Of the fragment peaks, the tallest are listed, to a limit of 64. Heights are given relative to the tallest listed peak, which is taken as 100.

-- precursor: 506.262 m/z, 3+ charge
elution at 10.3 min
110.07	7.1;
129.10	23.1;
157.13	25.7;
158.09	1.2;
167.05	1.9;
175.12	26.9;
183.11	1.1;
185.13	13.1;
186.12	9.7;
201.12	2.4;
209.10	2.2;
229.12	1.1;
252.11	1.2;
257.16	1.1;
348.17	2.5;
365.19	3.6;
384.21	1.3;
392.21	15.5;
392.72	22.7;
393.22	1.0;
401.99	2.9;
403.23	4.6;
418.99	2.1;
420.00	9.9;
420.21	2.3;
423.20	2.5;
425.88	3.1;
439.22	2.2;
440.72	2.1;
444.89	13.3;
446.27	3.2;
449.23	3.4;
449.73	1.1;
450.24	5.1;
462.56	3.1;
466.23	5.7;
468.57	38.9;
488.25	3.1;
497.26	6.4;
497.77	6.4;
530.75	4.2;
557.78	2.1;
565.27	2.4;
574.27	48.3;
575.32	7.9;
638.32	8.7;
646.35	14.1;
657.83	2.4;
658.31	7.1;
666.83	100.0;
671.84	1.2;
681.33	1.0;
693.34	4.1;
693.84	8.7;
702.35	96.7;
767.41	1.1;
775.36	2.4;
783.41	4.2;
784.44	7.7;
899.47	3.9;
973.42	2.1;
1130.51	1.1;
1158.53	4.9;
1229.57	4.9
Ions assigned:
* 666.83 = y11++
* 702.35 = y12++
* 574.27 = y9++
* 468.57 = y12+++
* 175.12 = y1
* 157.13 = a2
* 444.89 = y11+++
* 185.13 = b2
* 186.12 = int. GK
* 638.32 = y10++
* 693.84 = y12-NH3++
* 658.31 = y11-NH3++
* 466.23 = y7++
* 403.23 = y3
* 530.75 = y8++
* 693.34 = y12-H2O++
* 425.88 = y10+++
* 775.36 = y6
* 657.83 = y11-H2O++
* 565.27 = y9-H2O++
* 201.12 = int. LD-CO
* 557.78 = b10++
* 671.84 = b12++
* 158.09 = y1-NH3
* 229.12 = int. LD
* 1130.51 = y9-NH3
* 257.16 = int. AGK
Candidate peptides:
1) IAGKSERENELDR, probability 99%
Theoretical neutral mass: 1515.7641 Da
Cleavages seen: 9 of 12
Protein match: Polyribonucleotide nucleotidyltransferase (pnp, Q0RDT1)
Organism: Frankia alni
Measured neutral mass: 1515.764 Da

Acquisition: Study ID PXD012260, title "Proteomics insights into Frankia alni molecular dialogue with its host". The sample derives from Frankia alni ACN14a. The sample: strain: ACN14a. Protease for the digest: trypsin. These spectra were measured on Q Exactive.